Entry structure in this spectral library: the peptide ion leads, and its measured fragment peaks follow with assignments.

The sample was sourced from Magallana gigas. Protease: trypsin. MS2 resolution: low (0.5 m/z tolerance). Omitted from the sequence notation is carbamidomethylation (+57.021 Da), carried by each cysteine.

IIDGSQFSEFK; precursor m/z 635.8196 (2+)
265.2,11;293.2,21;294.2,9;406.3,9 (y3-NH3);504.3,12;510.3,6 (y4);515.2,8;517.9,35;537.7,9;562.6,21;
569.5,8;588.0,19;589.2,6;614.4,7 (b6);617.5,6;618.5,6;624.2,12;626.3,43;627.1,36;684.2,37;
685.0,12;731.4,7;732.2,6;749.6,66;750.6,20;780.4,6;785.4,13 (y6);796.8,7;806.2,100;807.2,36;
816.7,8;860.5,19;870.7,10;929.5,10 (y8);977.5,6 (b9);1007.5,7;1044.5,67 (y9);1045.4,23 (y9 iso1);1056.6,17;1057.6,9
Posterior probability: 99%

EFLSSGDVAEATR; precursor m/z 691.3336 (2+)
277.2,15 (b2);329.3,17 (y3-H2O);347.3,30 (y3);372.3,22 (b3-H2O or y7-H2O^2);459.3,22 (b4-H2O or y4-NH3);476.3,41 (y4);477.4,14;487.3,28;541.9,17;544.3,15 (y11-H2O^2);
547.3,68 (y5);553.5,37 (y11^2);646.4,33 (y6);664.2,23;665.0,24;666.4,17;672.5,15;673.6,100;678.7,23;679.4,16;
681.7,63;682.6,94 (precursor-H2O^2);761.4,18 (y7);780.3,31;817.3,33 (b8-H2O);818.4,91 (y8);819.5,48 (y8 iso1);835.4,16 (b8);879.5,23;885.2,15;
888.4,19 (b9-H2O or y9-NH3);905.4,72 (y9);906.5,34;912.6,16;928.7,19;992.4,87 (y10);993.4,30 (y10 iso1);1035.4,16 (b10);1105.5,20 (y11);1106.5,18
Posterior probability: 99%

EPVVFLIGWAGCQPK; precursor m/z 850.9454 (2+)
379.3,6;407.2,9 (b4-H2O);532.2,7 (y4);554.2,21 (b5-H2O);555.3,6;589.3,37 (y5);590.3,8 (y5 iso1);659.4,6;660.3,30 (y6);661.3,8 (y6 iso1);
667.4,29 (b6-H2O);668.3,10 (b6-H2O iso1);685.4,13 (b6);733.4,6;734.4,16;751.5,12;760.3,13;761.0,8;780.5,22 (b7-H2O);781.4,7 (b7-H2O iso1);
798.4,28 (b7);799.5,10 (b7 iso1);833.5,9;837.4,11 (b8-H2O);841.8,8 (precursor-H2O^2);842.6,8;903.4,100 (y8);904.4,41 (y8 iso1);1016.4,28 (y9);1017.4,13 (y9 iso1);
1041.4,9 (b9);1094.5,6 (b10-H2O);1112.5,12 (b10 or y10-NH3);1113.5,8;1129.5,16 (y10);1130.5,7 (y10 iso1);1276.6,12 (y11);1277.6,9 (y11 iso1);1317.7,6;1457.6,6 (b13)
Posterior probability: 99%

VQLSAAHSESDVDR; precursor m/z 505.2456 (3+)
175.2,1;211.1,3 (b2-NH3);228.1,10 (b2);341.3,3 (b3);389.3,1;433.7,2;440.6,2;441.4,1;454.4,1;466.4,3;
472.4,3;473.3,1;486.2,1;487.4,3 (y4-NH3);488.2,2;493.7,3;495.8,4;496.7,7;543.9,3 (y10^2);578.3,1;
580.2,1;587.4,19 (y11^2);588.3,2;630.2,3;635.0,6 (y12-H2O^2);644.0,100 (y12^2);644.8,14;667.3,2;670.6,1;699.5,8;
700.3,1;701.3,1;707.7,3;708.5,4;738.4,3
Posterior probability: 99%